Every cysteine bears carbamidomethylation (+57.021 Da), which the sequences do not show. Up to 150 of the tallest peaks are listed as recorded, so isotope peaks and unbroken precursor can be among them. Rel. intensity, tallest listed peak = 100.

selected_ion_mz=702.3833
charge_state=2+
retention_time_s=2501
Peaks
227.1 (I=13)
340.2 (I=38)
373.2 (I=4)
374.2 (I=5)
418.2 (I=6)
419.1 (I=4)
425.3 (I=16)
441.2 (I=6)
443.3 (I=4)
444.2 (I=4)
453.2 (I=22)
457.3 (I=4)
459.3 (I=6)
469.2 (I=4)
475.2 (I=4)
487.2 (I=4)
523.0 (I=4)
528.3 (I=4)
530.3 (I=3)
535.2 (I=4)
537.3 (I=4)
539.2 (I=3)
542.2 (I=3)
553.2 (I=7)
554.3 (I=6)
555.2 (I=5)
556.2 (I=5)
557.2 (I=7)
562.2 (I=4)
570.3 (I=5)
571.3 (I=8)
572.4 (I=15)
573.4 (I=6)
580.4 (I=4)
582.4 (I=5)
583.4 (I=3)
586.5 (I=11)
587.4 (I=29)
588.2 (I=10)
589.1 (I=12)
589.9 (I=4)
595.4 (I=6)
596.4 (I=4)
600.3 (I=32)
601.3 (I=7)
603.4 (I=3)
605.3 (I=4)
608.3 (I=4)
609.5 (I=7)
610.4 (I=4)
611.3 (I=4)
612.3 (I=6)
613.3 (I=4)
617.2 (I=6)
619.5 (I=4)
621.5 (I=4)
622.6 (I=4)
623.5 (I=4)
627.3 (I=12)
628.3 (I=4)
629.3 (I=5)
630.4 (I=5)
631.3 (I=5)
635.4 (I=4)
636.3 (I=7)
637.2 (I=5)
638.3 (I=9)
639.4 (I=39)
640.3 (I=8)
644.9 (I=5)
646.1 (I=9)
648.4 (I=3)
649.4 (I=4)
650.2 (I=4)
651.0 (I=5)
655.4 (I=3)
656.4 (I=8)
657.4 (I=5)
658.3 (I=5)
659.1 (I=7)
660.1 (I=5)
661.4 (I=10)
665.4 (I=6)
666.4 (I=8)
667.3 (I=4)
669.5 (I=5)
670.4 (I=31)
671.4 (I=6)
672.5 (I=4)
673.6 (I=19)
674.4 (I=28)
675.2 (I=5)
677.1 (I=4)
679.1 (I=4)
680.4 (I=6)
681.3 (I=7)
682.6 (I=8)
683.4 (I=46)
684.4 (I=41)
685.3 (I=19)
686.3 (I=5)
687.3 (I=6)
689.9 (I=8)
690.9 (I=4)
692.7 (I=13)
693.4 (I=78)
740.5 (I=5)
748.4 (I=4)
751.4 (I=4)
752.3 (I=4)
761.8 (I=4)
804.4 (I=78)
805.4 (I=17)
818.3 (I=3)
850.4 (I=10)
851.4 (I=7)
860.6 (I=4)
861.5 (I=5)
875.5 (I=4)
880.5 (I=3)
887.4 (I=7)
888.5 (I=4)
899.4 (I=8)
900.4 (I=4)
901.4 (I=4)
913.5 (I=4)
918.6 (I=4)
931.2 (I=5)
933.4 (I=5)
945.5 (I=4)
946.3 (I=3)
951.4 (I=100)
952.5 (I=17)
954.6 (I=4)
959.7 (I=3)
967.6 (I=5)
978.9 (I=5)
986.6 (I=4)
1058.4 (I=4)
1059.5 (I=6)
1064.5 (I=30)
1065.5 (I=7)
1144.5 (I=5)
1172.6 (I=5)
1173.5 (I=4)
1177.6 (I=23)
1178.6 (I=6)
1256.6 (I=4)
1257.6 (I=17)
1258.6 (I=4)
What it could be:
  PELLFTPM(+15.99)QAIK	99%
PTMs: oxidation on M8
Calculated mass: 1402.7530 Da
Mass error: -0.7 ppm
Intensity explained: 41%
Bonds covered: 7 of 11
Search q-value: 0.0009
Termini: one end was not made by the enzyme
Order not shown by the fragments: P1-E2, T6-M8, Q9-A10
Fragment assignments: 227.1 (b2+), 340.2 (b3+), 425.3 (a4+), 453.2 (b4+), 459.3 (y4+), 572.4 (a5+), 582.4 (b5-H2O+), 600.3 (b5+), 601.3 (b5+ M+1), 683.4 (b6-H2O+), 693.4 (prec-H2O++), 804.4 (y7+), 805.4 (y7+ M+1), 945.5 (b8+), 951.4 (y8+), 952.5 (y8+ M+1), 1064.5 (y9+), 1065.5 (y9+ M+1), 1144.5 (b10+), 1177.6 (y10+), 1178.6 (y10+ M+1), 1257.6 (b11+), 1258.6 (b11+ M+1)

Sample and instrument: Synthetic tryptic peptide pools, 1 h LC gradient, Orbitrap Fusion Lumos, DDA with HCD, ion trap CID, ETD fragmentation methods. Recorded for this sample: run type: standard; material: synthetic tryptic peptide pool. Fragmentation by CID. Low-resolution MS/MS; allow 0.5 m/z on fragment masses. Source: synthetic peptides.